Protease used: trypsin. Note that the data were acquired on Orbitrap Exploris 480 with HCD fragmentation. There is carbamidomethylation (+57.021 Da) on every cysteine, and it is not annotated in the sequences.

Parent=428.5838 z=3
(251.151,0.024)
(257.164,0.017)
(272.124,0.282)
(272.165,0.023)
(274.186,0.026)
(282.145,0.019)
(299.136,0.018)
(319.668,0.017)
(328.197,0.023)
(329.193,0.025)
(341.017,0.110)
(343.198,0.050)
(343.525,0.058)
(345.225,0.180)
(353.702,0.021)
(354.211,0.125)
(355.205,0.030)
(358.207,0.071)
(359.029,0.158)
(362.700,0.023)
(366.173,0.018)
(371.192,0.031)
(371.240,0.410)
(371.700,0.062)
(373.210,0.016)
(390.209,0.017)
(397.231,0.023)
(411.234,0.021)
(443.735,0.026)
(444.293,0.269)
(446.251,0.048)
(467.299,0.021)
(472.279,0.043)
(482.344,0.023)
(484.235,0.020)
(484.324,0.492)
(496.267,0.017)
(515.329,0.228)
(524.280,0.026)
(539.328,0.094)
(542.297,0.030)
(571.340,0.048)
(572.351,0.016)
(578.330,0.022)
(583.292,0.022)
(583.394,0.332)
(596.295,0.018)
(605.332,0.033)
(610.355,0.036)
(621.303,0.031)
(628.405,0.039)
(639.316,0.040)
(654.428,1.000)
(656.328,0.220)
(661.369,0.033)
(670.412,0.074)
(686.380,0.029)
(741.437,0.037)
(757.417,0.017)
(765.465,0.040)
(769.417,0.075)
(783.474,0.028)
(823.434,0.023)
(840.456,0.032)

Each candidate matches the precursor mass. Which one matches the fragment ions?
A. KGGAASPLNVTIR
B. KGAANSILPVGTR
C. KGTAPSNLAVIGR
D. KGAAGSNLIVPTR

Choose C, KGTAPSNLAVIGR.

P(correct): 99%
Assignments: 299.14 -> PSN internal; 319.67 -> b7-H2O²⁺; 328.20 -> y3-NH3; 345.23 -> y3; 358.21 -> b4; 444.29 -> y4; 515.33 -> y5; 524.28 -> b6-H2O; 542.30 -> b6; 578.33 -> y12²⁺; 628.41 -> y6; 639.32 -> b7-NH3; 656.33 -> b7; 769.42 -> b8; 823.43 -> b9-NH3; 840.46 -> b9
Probably mixed in: AEAVLPVR, charge 2, m/z 427.76; its peaks: 272.12 -> b3; 274.19 -> y2; 371.19 -> b4; 371.24 -> y3; 484.32 -> y4; 583.39 -> y5; 654.43 -> y6; 783.47 -> y7